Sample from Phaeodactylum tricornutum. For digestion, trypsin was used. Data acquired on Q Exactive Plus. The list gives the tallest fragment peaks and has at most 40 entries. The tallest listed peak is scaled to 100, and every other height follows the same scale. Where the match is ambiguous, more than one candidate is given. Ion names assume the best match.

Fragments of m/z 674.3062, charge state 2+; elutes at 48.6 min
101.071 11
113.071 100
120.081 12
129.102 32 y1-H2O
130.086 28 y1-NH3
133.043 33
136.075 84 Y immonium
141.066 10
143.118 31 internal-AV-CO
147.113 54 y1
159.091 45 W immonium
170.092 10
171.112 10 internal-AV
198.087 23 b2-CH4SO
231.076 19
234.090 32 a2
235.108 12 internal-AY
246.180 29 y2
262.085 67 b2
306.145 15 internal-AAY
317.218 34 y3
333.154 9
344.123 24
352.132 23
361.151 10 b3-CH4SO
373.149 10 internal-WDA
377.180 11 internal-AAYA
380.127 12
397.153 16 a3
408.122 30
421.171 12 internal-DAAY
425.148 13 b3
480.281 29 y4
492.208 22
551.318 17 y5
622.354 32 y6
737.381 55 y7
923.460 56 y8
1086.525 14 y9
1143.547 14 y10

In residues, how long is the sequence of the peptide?
The peptide has 11 residues.

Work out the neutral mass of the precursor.
It is 1346.598 Da, since (m/z − 1.00728) × 2 gives that value.

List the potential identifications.
(+57.02)-M(+15.99)GYWDAAYAVK
Reliability: high

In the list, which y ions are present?
y1, y2, y3, y4, y5, y6, y7, y8, y9 and y10.

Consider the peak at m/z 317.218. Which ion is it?
That peak, m/z 317.218, is y3: the last 3 residues (AVK), charge 1+.

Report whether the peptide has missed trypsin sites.
None were missed.